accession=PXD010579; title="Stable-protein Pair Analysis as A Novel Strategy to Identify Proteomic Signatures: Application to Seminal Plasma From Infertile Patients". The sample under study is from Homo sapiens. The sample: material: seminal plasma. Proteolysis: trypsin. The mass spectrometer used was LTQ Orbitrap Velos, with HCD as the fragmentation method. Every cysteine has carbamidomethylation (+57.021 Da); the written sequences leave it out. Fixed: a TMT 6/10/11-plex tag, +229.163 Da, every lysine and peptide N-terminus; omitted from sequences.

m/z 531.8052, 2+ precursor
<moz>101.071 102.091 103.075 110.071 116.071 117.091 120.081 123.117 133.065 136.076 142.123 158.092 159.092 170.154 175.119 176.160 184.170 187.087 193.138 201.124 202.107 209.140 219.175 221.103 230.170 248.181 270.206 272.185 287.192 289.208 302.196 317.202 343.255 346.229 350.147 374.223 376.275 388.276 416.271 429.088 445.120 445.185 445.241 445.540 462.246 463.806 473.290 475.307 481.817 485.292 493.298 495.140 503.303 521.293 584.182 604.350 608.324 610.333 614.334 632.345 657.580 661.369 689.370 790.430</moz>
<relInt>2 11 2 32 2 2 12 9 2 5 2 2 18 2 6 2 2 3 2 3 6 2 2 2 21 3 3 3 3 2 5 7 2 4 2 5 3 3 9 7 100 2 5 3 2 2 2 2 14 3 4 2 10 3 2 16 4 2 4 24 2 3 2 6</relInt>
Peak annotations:
immonium W: 159.09
tag ion: 230.17
a1: 289.21
b1: 317.20
a2: 388.28
b2: 416.27
a3: 475.31
b3-H2O: 485.29
b3: 503.30
a4: 604.35
b4-H2O: 614.33
b4: 632.35
What it could be:
  SVSEWII [moderate, 80%]
Precursor neutral mass: 1061.596 Da